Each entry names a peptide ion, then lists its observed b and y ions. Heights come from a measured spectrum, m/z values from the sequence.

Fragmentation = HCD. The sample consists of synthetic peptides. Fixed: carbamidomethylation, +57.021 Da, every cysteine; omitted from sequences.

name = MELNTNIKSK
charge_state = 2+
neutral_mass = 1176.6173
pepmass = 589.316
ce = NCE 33
{1046.584, 20} [y9]
{1031.519, 2} [b9]
{917.541, 60} [y8]
{816.392, 3} [b7]
{804.457, 49} [y7]
{703.308, 2} [b6]
{690.414, 25} [y6]
{523.796, 11} [y9²⁺]
{488.217, 3} [b4]
{475.324, 8} [y4]
{459.274, 20} [y8²⁺]
{402.732, 4} [y7²⁺]
{374.174, 9} [b3]
{362.240, 24} [y3]
{261.090, 100} [b2]
{234.145, 27} [y2]
{147.113, 15} [y1]

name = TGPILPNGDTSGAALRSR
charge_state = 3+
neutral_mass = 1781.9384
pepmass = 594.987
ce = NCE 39
{918.512, 2} [y9]
{764.416, 7} [y15²⁺]
{707.873, 22} [y14²⁺]
{651.331, 100} [y13²⁺]
{602.805, 13} [y12²⁺]
{545.784, 4} [y11²⁺]
{459.759, 24} [y9²⁺]
{369.213, 6} [b4]
{262.151, 4} [y2]
{256.129, 10} [b3]
{175.119, 23} [y1]
{159.076, 6} [b2]

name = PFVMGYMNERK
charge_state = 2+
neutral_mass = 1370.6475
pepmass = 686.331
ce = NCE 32
{1274.602, 15} [y10]
{1127.534, 48} [y9]
{1028.465, 72} [y8]
{897.425, 56} [y7]
{840.403, 10} [y6]
{826.363, 1} [b7]
{695.322, 1} [b6]
{677.340, 14} [y5]
{637.805, 9} [y10²⁺]
{613.278, 1} [b10²⁺]
{564.270, 10} [y9²⁺]
{546.299, 6} [y4]
{532.259, 2} [b5]
{514.736, 8} [y8²⁺]
{475.237, 4} [b4]
{449.216, 2} [y7²⁺]
{432.257, 2} [y3]
{344.197, 46} [b3]
{303.214, 6} [y2]
{245.128, 100} [b2]
{147.113, 1} [y1]

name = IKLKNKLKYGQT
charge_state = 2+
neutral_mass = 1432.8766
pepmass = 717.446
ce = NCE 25
{1192.705, 24} [y10]
{1186.767, 6} [b10]
{1129.746, 8} [b9]
{1079.621, 20} [y9]
{966.682, 17} [b8]
{951.526, 32} [y8]
{838.587, 16} [b7]
{837.483, 9} [y7]
{725.503, 14} [b6]
{660.904, 28} [y11²⁺]
{657.916, 100} [b11²⁺]
{596.856, 44} [y10²⁺]
{596.304, 21} [y5]
{593.887, 6} [b10²⁺]
{565.376, 15} [b9²⁺]
{540.314, 6} [y9²⁺]
{483.365, 15} [b4]
{468.209, 14} [y4]
{355.270, 15} [b3]
{305.146, 3} [y3]
{248.124, 5} [y2]
{242.186, 33} [b2]

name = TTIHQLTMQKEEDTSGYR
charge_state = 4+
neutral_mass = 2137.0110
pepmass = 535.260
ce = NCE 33
{1212.549, 6} [y10]
{1084.491, 29} [y9]
{1054.535, 6} [b9]
{956.396, 62} [y8]
{926.476, 3} [b8]
{911.923, 8} [y15²⁺]
{843.394, 16} [y14²⁺]
{827.353, 52} [y7]
{795.436, 11} [b7]
{779.364, 23} [y13²⁺]
{778.375, 8} [b13²⁺]
{722.822, 30} [y12²⁺]
{698.310, 34} [y6]
{694.388, 16} [b6]
{679.662, 7} [y17³⁺]
{672.298, 24} [y11²⁺]
{645.979, 7} [y16³⁺]
{608.284, 36} [y15³⁺]
{606.778, 10} [y10²⁺]
{583.283, 60} [y5]
{581.304, 25} [b5]
{542.749, 20} [y9²⁺]
{482.236, 100} [y4]
{453.246, 14} [b4]
{398.222, 3} [b7²⁺]
{395.204, 75} [y3]
{347.698, 2} [b6²⁺]
{338.182, 16} [y2]
{291.156, 3} [b5²⁺]
{241.622, 11} [y4²⁺]
{203.103, 29} [b2]
{175.119, 17} [y1]

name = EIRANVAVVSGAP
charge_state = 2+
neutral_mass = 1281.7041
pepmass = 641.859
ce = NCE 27
{1167.648, 85} [b12]
{1096.611, 20} [b11]
{1040.585, 3} [y11]
{1039.589, 13} [b10]
{853.489, 79} [b8]
{754.421, 31} [b7]
{683.383, 6} [b6]
{584.328, 10} [b12²⁺]
{584.315, 10} [b5]
{548.809, 7} [b11²⁺]
{520.796, 3} [y11²⁺]
{520.298, 10} [b10²⁺]
{476.782, 54} [b9²⁺]
{430.230, 4} [y5]
{427.248, 73} [b8²⁺]
{377.714, 23} [b7²⁺]
{342.195, 3} [b6²⁺]
{331.161, 7} [y4]
{244.129, 7} [y3]
{187.108, 16} [y2]
{116.071, 100} [y1]